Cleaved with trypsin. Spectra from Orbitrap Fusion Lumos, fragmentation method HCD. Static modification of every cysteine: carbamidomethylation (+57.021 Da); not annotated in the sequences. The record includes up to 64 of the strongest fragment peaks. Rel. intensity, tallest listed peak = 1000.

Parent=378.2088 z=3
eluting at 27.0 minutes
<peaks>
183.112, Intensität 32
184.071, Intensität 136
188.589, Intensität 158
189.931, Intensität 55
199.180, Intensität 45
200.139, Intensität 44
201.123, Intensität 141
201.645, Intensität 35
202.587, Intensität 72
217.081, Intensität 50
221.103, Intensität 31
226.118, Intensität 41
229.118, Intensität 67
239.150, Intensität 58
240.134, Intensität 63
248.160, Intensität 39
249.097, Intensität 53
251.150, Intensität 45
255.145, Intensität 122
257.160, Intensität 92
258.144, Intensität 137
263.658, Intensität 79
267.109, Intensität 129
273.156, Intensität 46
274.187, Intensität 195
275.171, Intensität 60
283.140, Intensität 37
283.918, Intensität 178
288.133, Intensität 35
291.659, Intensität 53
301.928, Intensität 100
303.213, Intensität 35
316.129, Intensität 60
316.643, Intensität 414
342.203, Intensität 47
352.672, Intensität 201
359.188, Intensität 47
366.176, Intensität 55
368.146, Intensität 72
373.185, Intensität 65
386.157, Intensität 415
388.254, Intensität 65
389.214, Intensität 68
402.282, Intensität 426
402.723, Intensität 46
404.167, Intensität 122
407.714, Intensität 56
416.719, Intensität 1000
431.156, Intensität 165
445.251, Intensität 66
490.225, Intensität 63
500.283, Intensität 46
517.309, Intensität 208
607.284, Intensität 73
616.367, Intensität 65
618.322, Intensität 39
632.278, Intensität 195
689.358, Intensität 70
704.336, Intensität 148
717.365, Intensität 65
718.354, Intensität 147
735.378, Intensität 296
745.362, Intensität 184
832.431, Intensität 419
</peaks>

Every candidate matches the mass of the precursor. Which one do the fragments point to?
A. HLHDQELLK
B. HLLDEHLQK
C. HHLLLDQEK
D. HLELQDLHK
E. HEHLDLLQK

Answer: E
Tally of matched b and y ions: 1 for A, 6 for B, 1 for C, 1 for D and 10 for E.

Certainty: 99%
Peaks accounted for: 275.171: y2; 388.254: y3; 616.367: y5; 267.109: b2; 404.167: b3; 202.587: b3++; 632.278: b5; 316.643: b5++; 745.362: b6; 373.185: b6++; 257.160: y2-H2O; 258.144: y2-NH3; 249.097: b2-H2O; 386.157: b3-H2O; 717.365: a6; 342.203: int(LDL); 366.176: int(HLD)